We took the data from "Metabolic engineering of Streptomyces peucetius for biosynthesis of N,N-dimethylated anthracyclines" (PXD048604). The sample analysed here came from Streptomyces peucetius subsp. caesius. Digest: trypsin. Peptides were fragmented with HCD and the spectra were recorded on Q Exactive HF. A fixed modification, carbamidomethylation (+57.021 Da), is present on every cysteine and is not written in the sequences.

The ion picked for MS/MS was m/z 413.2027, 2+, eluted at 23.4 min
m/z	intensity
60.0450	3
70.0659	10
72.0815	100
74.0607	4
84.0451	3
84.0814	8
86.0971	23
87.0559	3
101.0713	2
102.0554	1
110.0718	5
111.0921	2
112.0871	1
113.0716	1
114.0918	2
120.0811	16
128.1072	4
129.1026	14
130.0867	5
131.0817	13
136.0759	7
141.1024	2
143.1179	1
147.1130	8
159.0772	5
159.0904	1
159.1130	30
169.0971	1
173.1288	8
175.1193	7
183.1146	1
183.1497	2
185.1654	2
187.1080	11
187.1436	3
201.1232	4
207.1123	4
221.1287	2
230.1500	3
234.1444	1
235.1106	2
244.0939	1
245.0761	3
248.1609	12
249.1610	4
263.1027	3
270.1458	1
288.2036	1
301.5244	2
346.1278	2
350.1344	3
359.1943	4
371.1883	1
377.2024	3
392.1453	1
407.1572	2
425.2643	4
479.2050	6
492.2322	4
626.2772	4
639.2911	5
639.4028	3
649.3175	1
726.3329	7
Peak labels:
  147.11 y1 +K
  248.16 y2 +T
  377.20 y3 +E
  492.23 y4 +D
  639.29 y5 +F
  726.33 y6 +S
  187.11 b2 +VS
  129.10 y1-H2O
  130.09 y1-NH3
  230.15 y2-H2O
  359.19 y3-H2O
  169.10 b2-H2O
  159.11 a2
  245.08 internal-DE
  263.10 internal-FD
  346.13 internal-DET
  350.13 internal-SFD
  392.15 internal-FDE
  60.05 S immonium
  72.08 V immonium
  74.06 T immonium
  84.05 E-H2O immonium
  84.08 K-NH3 immonium
  102.06 E immonium
  120.08 F immonium
Potential peptides:
1. VSFDETK, 99%
Precursor error: -0.9 ppm
Explained intensity: 63%
Protein match: Large ribosomal subunit protein uL1 (rplA, A0ABY6I9X2)
Protein's organism: Streptomyces peucetius
Stretches of unproven order: none